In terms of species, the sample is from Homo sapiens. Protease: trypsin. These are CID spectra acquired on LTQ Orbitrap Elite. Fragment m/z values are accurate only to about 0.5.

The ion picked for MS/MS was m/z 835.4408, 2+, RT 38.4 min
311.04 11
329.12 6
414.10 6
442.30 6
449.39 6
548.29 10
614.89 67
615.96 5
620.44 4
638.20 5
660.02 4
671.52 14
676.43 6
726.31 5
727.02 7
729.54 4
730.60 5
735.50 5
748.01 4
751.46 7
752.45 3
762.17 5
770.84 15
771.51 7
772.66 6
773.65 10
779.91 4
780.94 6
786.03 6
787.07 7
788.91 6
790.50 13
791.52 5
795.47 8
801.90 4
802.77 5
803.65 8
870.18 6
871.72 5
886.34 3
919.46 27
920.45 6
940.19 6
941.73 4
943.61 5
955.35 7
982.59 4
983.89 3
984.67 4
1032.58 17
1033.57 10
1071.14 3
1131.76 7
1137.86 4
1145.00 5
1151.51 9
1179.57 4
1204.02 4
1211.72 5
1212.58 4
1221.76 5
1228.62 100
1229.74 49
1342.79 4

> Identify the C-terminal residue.
Arginine, R.

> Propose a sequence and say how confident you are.
EAQLPVIENKVC[+57.0215]NR (very strong)

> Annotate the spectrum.
- 311.04: b3-H2O
- 329.12: b3
- 442.30: b4
- 548.29: y4
- 614.89: y10++
- 620.44: b6-H2O
- 671.52: y11++
- 676.43: y5
- 735.50: y12++
- 751.46: b7
- 752.45: b7 isotope
- 770.84: y13++
- 790.50: y6
- 791.52: y6 isotope
- 919.46: y7
- 920.45: y7 isotope
- 1032.58: y8
- 1033.57: y8 isotope
- 1131.76: y9
- 1211.72: y10-NH3
- 1212.58: y10-NH3 isotope
- 1221.76: b11
- 1228.62: y10
- 1229.74: y10 isotope

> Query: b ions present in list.
b3, b4, b7 and b11.

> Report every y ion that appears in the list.
y4, y5, y6, y7, y8, y9, y10, y11, y12 and y13.

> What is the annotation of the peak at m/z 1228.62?
The peak at m/z 1228.62 comes from y10, that is, the last 10 residues (PVIENKVCNR), charge 1+.

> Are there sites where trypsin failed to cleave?
1 (after K10).